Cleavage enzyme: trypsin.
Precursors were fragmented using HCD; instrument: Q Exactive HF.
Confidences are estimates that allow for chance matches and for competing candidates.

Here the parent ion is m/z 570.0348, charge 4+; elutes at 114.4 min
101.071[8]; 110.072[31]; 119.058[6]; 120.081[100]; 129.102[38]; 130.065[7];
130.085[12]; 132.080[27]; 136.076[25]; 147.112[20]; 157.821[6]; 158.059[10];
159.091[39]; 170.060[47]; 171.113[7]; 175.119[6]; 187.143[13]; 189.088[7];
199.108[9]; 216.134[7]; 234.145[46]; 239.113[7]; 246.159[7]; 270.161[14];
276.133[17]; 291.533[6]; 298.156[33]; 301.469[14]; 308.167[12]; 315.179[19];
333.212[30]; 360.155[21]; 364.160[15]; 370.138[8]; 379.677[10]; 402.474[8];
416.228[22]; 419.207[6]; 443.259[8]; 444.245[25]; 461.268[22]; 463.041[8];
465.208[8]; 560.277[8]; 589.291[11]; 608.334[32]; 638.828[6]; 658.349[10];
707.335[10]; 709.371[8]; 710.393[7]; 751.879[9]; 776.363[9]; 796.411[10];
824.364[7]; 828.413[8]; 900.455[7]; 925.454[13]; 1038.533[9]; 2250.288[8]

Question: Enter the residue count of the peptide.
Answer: It contains 19 residues.

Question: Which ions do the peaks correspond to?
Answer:
* 147.11 = y1
* 234.15 = y2
* 333.21 = y3
* 461.27 = y4
* 608.33 = y5
* 709.37 = y6
* 796.41 = y7
* 925.45 = y8
* 1038.53 = y9
* 638.83 = y11(2+)
* 751.88 = y13(2+)
* 315.18 = b2
* 416.23 = b3
* 129.10 = y1-18
* 130.09 = y1-17
* 216.13 = y2-18
* 443.26 = y4-18
* 444.25 = y4-17
* 298.16 = b2-17
* 379.68 = b6-17(2+)
* 776.36 = b13-17(2+)
* 171.11 = int. TP-28
* 189.09 = int. ST
* 199.11 = int. TP
* 239.11 = int. HT
* 276.13 = int. FQ
* 360.16 = int. PFD
* 364.16 = int. PEH
* 465.21 = int. PEHT
* 707.34 = int. PEHTIE
* 101.07 = imm Q
* 110.07 = imm H
* 120.08 = imm F
* 159.09 = imm W

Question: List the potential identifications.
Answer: WKTPFDPEHTIESTFQVSK - very high, 99%

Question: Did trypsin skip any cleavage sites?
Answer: n = 1; after K2.

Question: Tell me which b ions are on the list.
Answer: b2 and b3.

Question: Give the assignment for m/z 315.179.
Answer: It is b2 at m/z 315.179: the first 2 residues (WK), charge 1+.